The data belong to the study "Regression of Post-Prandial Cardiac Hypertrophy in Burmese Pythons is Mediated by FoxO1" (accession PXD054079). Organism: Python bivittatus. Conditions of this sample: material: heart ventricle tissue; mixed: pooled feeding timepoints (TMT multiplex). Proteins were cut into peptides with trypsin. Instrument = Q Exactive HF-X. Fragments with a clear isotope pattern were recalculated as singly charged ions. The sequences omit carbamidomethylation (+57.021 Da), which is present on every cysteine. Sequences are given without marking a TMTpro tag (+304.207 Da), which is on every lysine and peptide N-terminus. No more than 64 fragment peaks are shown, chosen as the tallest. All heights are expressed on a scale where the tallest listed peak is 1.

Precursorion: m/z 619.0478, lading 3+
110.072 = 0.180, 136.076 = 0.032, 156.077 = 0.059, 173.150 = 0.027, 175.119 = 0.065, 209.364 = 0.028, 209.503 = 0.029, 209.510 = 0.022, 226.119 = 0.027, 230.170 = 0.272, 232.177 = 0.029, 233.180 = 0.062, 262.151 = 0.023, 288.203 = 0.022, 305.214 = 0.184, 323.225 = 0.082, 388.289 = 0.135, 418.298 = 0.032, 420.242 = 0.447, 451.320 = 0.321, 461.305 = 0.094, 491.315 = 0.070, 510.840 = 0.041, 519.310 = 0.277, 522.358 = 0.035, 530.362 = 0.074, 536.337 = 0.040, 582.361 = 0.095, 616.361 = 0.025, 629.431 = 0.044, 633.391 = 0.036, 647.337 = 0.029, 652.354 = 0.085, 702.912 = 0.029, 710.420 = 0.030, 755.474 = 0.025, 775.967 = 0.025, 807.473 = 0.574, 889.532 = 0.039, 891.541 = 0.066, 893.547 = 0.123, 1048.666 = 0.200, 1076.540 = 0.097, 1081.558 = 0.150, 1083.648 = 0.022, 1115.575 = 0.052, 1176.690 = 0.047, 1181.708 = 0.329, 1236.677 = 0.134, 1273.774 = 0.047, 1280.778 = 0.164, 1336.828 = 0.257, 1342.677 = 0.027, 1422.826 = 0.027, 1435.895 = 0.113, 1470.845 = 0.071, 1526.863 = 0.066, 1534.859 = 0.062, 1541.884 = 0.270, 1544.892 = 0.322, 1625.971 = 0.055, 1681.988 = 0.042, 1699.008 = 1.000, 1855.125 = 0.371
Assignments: 451.320 (y_1); 582.361 (y_2); 710.420 (y_3); 807.473 (y_4); 1336.828 (y_6); 1435.895 (y_7); 420.242 (b_1); 519.310 (b_2); 616.361 (b_3); 1048.666 (b_4); 1273.774 (b_6); 702.912 (b_7++); 491.315 (a_2); 1855.125 (parent); 629.431 (internal-VPK); 755.474 (internal-PKPQ); 305.214 (whole tag)
Sequence: DVPKPQMK
ID confidence: 99%
Modifications: only the fixed ones | Monoisotopic mass: 1854.1219 Da | Mass error: -0.2 ppm | Share of listed intensity explained: 40% | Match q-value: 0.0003 | Protein: Aminoacyl tRNA synthase complex-interacting multifunctional protein 2 (AIMP2, A0A9F5IHF5) | Taxon: Python bivittatus | Observed mass: 1854.122 Da